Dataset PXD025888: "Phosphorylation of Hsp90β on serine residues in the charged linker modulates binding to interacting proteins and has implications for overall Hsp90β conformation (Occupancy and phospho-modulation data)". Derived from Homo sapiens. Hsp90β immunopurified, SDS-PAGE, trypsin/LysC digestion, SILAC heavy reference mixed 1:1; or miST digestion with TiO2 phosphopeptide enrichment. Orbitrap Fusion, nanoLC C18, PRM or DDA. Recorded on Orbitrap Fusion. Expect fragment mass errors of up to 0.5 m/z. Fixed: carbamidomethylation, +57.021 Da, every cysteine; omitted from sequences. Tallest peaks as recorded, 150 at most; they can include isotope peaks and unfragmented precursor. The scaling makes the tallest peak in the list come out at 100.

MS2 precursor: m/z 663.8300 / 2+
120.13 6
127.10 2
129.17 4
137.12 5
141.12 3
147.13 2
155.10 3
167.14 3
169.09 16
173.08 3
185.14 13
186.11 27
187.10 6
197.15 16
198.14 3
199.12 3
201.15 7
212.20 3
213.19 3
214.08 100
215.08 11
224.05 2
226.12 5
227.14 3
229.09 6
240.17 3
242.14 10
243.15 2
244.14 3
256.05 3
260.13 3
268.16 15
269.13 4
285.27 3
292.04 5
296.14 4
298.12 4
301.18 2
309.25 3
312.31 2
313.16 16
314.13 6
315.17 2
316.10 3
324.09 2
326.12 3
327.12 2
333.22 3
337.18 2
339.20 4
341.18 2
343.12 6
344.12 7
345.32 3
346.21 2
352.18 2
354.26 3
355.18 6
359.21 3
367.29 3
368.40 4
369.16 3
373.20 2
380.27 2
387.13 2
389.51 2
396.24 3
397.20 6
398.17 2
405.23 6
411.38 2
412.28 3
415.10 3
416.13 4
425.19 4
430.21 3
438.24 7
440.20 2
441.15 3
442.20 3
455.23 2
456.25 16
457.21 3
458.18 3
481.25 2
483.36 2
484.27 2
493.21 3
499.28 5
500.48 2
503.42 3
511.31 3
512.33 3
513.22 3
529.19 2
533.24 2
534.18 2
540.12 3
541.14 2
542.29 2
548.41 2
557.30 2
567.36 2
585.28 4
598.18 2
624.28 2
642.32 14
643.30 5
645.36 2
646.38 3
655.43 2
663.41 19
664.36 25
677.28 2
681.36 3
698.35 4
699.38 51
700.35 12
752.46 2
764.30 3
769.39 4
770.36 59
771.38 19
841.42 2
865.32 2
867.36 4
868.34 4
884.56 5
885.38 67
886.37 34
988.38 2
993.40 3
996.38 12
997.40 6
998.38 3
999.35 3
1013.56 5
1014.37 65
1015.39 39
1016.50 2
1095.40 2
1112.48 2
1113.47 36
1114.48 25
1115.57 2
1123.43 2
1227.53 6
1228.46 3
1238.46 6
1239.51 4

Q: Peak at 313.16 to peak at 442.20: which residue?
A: The two peaks differ by 129.04; this matches glutamate (E), residue mass 129.04.

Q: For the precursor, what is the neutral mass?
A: By the relation M = (m/z − 1.00728) × 2, M is 1325.645 Da.

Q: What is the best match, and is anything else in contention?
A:
* VNVEDAGGETLGR[Label:13C(6)15N(4)] (prob. 99%)

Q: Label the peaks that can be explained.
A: [(185.14, "y1"), (186.11, "a2"), (197.15, "b2-17"), (214.08, "b2"), (242.14, "y2"), (296.14, "b3-17"), (313.16, "b3"), (337.18, "y3-18"), (355.18, "y3"), (425.19, "b4-17"), (438.24, "y4-18"), (442.20, "b4"), (456.25, "y4"), (457.21, "y4+i"), (529.19, "a5"), (540.12, "b5-17"), (585.28, "y5"), (624.28, "y6-18"), (642.32, "y6"), (643.30, "y6+i"), (681.36, "y7-18"), (699.38, "y7"), (700.35, "y7+i"), (770.36, "y8"), (771.38, "y8+i"), (867.36, "y9-18"), (885.38, "y9"), (886.37, "y9+i"), (996.38, "y10-18"), (1014.37, "y10"), (1015.39, "y10+i"), (1113.47, "y11"), (1114.48, "y11+i"), (1227.53, "y12"), (1228.46, "y12+i")]

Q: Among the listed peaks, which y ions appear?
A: y1, y2, y3, y4, y5, y6, y7, y8, y9, y10, y11 and y12.

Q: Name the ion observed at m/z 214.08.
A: Peak m/z 214.08 -> b2: the first 2 residues (VN), charge 1+.

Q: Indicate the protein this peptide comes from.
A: Hemoglobin subunit gamma-2 (HBG2, P69892), residues 19 to 31 (not unique: other genes encoding it, 1).